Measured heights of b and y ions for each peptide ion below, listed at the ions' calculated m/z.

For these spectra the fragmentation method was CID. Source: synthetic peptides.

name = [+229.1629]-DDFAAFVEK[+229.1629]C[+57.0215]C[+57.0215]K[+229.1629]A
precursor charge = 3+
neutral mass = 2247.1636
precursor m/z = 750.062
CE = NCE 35
#peak_mz	Rel. Int. [%]	label
345.197	15	b1
447.313	7	y2
460.224	47	b2
607.292	20	b3
627.341	15	y6(2+)
676.875	24	y7(2+)
678.330	29	b4
741.406	19	b9(2+)
767.374	14	y4
785.928	17	y9(2+)
821.421	25	b10(2+)
894.981	100	y11(2+)
896.435	34	b6
901.436	5	b11(2+)
952.494	32	y12(2+)
995.504	14	b7
1124.546	22	b8
1253.675	5	y6
1352.743	3	y7

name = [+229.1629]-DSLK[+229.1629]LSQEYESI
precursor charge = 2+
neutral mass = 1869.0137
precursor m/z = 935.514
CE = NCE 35
#peak_mz	Rel. Int. [%]	label
345.197	8	b1
432.229	2	b2
545.313	3	b3
551.847	3	b6(2+)
615.877	11	b7(2+)
680.398	50	b8(2+)
761.930	39	b9(2+)
763.419	2	y11(2+)
826.451	100	b10(2+)
855.373	3	y7
869.967	40	b11(2+)
902.571	11	b4
1015.655	8	b5
1102.687	4	b6
1230.746	4	b7
1325.715	3	y9
1359.788	3	b8
1438.799	1	y10
1522.852	1	b9
1525.831	8	y11

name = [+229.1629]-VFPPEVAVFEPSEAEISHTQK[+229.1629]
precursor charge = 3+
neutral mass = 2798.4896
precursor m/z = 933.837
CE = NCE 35
#peak_mz	Rel. Int. [%]	label
329.239	13	b1
371.724	5	y4(2+)
376.276	15	y1
415.240	5	y5(2+)
471.782	5	y6(2+)
476.307	45	b2
504.334	19	y2
536.303	6	y7(2+)
571.822	12	y8(2+)
573.360	3	b3
605.382	38	y3
636.343	4	y9(2+)
670.413	3	b4
728.386	100	y11(2+)
742.441	30	y4
792.907	6	y12(2+)
799.455	58	b5
829.473	63	y5
866.441	22	y13(2+)
898.524	24	b6
915.975	15	y14(2+)
942.557	17	y6
951.494	4	y15(2+)
969.561	36	b7
1001.028	5	y16(2+)
1068.629	50	b8
1071.600	14	y7
1098.065	4	b18(2+)
1114.076	6	y18(2+)
1142.637	19	y8
1148.589	26	b19(2+)
1162.602	79	y19(2+)
1212.618	20	b20(2+)
1215.698	28	b9
1236.136	12	y20(2+)
1271.679	7	y9
1344.740	97	b10
1358.711	6	y10
1455.764	71	y11
1528.825	2	b12
1584.807	10	y12
1657.867	2	b13
1728.905	3	b14
1731.875	9	y13
1830.943	2	y14
1857.947	3	b15
1971.031	4	b16

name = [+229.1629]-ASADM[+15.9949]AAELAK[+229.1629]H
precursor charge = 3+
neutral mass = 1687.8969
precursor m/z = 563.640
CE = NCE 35
#peak_mz	Rel. Int. [%]	label
257.171	3	y2(2+)
292.690	3	y3(2+)
349.232	9	y4(2+)
413.753	6	y5(2+)
449.271	6	y6(2+)
459.276	6	b3
484.790	6	y7(2+)
513.335	23	y2
574.303	14	b4
584.372	23	y3
697.456	11	y4
721.339	14	b5
767.421	100	b11(2+)
792.376	9	b6
826.498	9	y5
863.413	3	b7
992.456	11	b8

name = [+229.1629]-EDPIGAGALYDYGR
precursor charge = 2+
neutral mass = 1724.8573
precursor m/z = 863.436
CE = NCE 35
#peak_mz	Rel. Int. [%]	label
359.213	12	b1
395.204	36	y3
474.240	100	b2
510.231	1	y4
571.292	1	b3
673.294	3	y5
684.377	7	b4
741.398	4	b5
786.378	3	y6
812.435	5	b6
869.457	1	b7
914.437	4	y8
940.494	4	b8
985.474	1	y9
1042.495	5	y10
1053.578	4	b9
1216.641	3	b10
1252.632	34	y12
1331.668	13	b11
1367.659	1	y13

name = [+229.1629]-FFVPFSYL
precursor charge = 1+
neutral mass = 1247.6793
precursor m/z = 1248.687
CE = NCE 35
#peak_mz	Rel. Int. [%]	label
377.239	8	b1
524.307	48	b2
623.375	100	b3
626.318	10	y5
720.428	2	b4
725.387	3	y6
867.497	18	b5
954.529	36	b6
1117.592	60	b7

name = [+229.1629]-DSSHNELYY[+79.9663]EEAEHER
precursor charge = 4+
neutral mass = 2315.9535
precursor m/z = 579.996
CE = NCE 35
#peak_mz	Rel. Int. [%]	label
175.119	4	y1
221.114	7	y3(2+)
285.635	3	y4(2+)
304.162	9	y2
321.154	12	y5(2+)
328.664	19	b4(2+)
345.197	9	b1
381.477	1	y8(3+)
385.685	41	b5(2+)
432.229	5	b2
441.220	32	y3
450.206	44	b6(2+)
506.749	27	b7(2+)
519.261	19	b3
554.554	28	y12(3+)
570.263	38	y4
571.711	100	y8(2+)
588.280	14	b8(2+)
600.240	6	y13(3+)
629.251	3	y14(3+)
641.300	15	y5
653.243	26	y9(2+)
656.320	14	b4
658.262	14	y15(3+)
671.940	7	b14(3+)
709.795	64	b9(2+)
714.955	9	b15(3+)
770.363	10	b5
774.316	45	b10(2+)
831.328	24	y12(2+)
838.838	26	b11(2+)
874.356	10	b12(2+)
899.406	7	b6
938.877	4	b13(2+)
943.373	1	y14(2+)
1012.490	4	b7
1142.415	3	y8
1175.553	2	b8
1305.478	2	y9

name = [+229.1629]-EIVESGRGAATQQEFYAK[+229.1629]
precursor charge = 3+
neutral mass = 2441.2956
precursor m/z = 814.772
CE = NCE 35
#peak_mz	Rel. Int. [%]	label
359.213	42	b1
376.276	34	y1
447.313	42	y2
472.297	31	b2
500.785	8	b7(2+)
529.296	6	b8(2+)
564.814	4	b9(2+)
571.365	28	b3
600.333	7	b10(2+)
610.376	51	y3
650.857	10	b11(2+)
657.848	4	y9(2+)
693.367	4	y10(2+)
700.408	54	b4
714.886	24	b12(2+)
721.878	2	y11(2+)
757.445	65	y4
778.915	19	b13(2+)
787.440	14	b5
799.928	9	y12(2+)
828.439	7	y13(2+)
843.436	86	b14(2+)
844.461	40	b6
871.955	100	y14(2+)
886.487	35	y5
916.971	47	b15(2+)
936.476	31	y15(2+)
986.010	24	y16(2+)
998.502	49	b16(2+)
1000.562	6	b7
1014.546	17	y6
1034.021	34	b17(2+)
1042.552	87	y17(2+)
1057.584	2	b8
1128.621	6	b9
1142.604	72	y7
1199.658	5	b10
1243.652	7	y8
1300.706	10	b11
1314.689	3	y9
1385.726	3	y10
1428.764	4	b12
1442.748	6	y11
1685.866	2	b14

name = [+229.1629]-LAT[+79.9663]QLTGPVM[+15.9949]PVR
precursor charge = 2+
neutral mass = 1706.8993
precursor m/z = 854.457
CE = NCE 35
#peak_mz	Rel. Int. [%]	label
343.254	23	b1
357.702	1	y6(2+)
371.240	16	y3
386.213	3	y7(2+)
414.291	23	b2
436.737	3	y8(2+)
518.276	14	y4
557.308	3	y10(2+)
595.305	11	b3
617.344	3	y5
647.815	4	y11(2+)
683.333	4	y12(2+)
714.397	31	y6
723.364	26	b4
771.418	73	y7
836.448	100	b5
872.466	43	y8
937.496	33	b6
985.550	34	y9
994.517	19	b7
1091.570	3	b8
1113.609	94	y10
1190.638	20	b9
1294.623	6	y11
1337.674	24	b10
1365.660	10	y12
1434.727	4	b11
1533.795	14	b12

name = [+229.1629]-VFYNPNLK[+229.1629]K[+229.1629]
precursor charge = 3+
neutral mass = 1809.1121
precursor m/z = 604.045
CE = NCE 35
#peak_mz	Rel. Int. [%]	label
329.239	22	b1
367.270	5	y2(2+)
376.276	23	y1
423.812	9	y3(2+)
476.307	16	b2
480.834	3	y4(2+)
529.360	74	y5(2+)
586.382	28	y6(2+)
639.370	14	b3
667.913	30	y7(2+)
717.929	31	b8(2+)
733.534	18	y2
741.448	100	y8(2+)
753.413	36	b4
846.618	6	y3
850.466	1	b5
960.661	3	y4
964.509	5	b6
1057.713	11	y5
1077.593	3	b7
1171.756	2	y6

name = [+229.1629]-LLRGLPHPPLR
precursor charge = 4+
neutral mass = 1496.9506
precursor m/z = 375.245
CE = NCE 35
#peak_mz	Rel. Int. [%]	label
175.119	1	y1
193.132	1	y3(2+)
241.658	63	y4(2+)
339.557	19	b7(3+)
385.256	18	y3
385.908	4	y10(3+)
391.776	5	b5(2+)
440.303	14	b6(2+)
482.309	16	y4
508.832	100	b7(2+)

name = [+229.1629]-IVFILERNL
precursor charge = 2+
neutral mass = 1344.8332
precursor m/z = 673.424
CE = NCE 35
#peak_mz	Rel. Int. [%]	label
246.145	1	y2
343.254	55	b1
402.246	33	y3
442.323	37	b2
531.289	9	y4
550.855	100	b7(2+)
589.391	39	b3
607.877	93	b8(2+)
644.373	23	y5
702.475	55	b4
757.457	21	y6
815.559	40	b5
904.525	57	y7
944.602	52	b6
1003.594	94	y8
1100.703	1	b7

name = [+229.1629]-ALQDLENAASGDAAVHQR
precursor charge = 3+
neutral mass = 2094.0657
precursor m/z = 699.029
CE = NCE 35
#peak_mz	Rel. Int. [%]	label
270.156	1	y4(2+)
301.207	2	b1
303.178	8	y2
341.193	8	y6(2+)
398.707	2	y7(2+)
414.291	6	b2
427.217	4	y8(2+)
440.236	24	y3
470.733	10	y9(2+)
506.252	7	y10(2+)
539.305	17	y4
541.771	3	y11(2+)
542.350	100	b3
598.792	10	y12(2+)
610.342	16	y5
657.377	36	b4
663.313	2	y13(2+)
681.379	18	y6
719.855	5	y14(2+)
770.461	27	b5
777.369	1	y15(2+)
796.406	10	y7
853.427	30	y8
896.955	16	b16(2+)
897.940	5	y17(2+)
899.504	27	b6
940.460	45	y9
960.984	8	b17(2+)
1011.497	22	y10
1013.547	11	b7
1082.534	4	y11
1084.584	11	b8
1155.621	9	b9
1196.577	3	y12
1242.653	2	b10
1414.701	3	b12